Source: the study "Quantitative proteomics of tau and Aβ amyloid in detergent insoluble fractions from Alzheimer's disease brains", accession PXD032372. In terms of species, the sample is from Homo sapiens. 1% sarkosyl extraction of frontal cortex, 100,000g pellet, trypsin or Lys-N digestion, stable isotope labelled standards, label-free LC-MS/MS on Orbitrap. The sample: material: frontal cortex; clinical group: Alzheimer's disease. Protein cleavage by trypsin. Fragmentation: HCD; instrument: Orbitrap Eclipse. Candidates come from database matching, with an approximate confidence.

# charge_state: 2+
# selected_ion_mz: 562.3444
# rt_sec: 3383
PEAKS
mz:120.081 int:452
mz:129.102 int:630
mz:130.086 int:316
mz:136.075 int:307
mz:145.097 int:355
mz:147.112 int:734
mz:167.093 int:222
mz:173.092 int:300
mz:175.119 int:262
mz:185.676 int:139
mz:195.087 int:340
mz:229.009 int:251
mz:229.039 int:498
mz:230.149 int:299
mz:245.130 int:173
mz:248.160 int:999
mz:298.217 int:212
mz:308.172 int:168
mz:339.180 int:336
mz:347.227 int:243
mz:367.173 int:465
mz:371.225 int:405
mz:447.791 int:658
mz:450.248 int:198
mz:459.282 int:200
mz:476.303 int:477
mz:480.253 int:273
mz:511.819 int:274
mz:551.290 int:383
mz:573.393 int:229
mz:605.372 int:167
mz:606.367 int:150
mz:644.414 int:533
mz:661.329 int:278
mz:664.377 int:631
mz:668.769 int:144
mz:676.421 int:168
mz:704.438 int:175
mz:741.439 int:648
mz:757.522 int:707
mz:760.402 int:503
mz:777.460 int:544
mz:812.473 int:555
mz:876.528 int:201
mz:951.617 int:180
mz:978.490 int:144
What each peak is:
y2 248.160
y1 147.112
y7 757.522
y8^2 447.791
b7 664.377
y1-H2O 129.102
b8 777.460
y9^2 476.303
b4 367.173
b6 551.290
a2 145.097
int. GH 195.087
y1-NH3 130.086
b2 173.092
y2-H2O 230.149
y10^2 511.819
b5 480.253
y3 347.227
y5 573.393
int. GH-CO 167.093
b9 876.528
int. GHL 308.172
Plausible peptides:
1. TAGHLALLVTK: very strong, 99%
PTMs: none
Molecular formula: C51H90N14O14
Monoisotopic mass: 1122.6761 Da
Mass error: -1.6 ppm
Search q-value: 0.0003
Source protein: Solute carrier family 12 member 5 (SLC12A5, Q9H2X9)
Taxon: Homo sapiens
Residues whose order the peaks leave open: none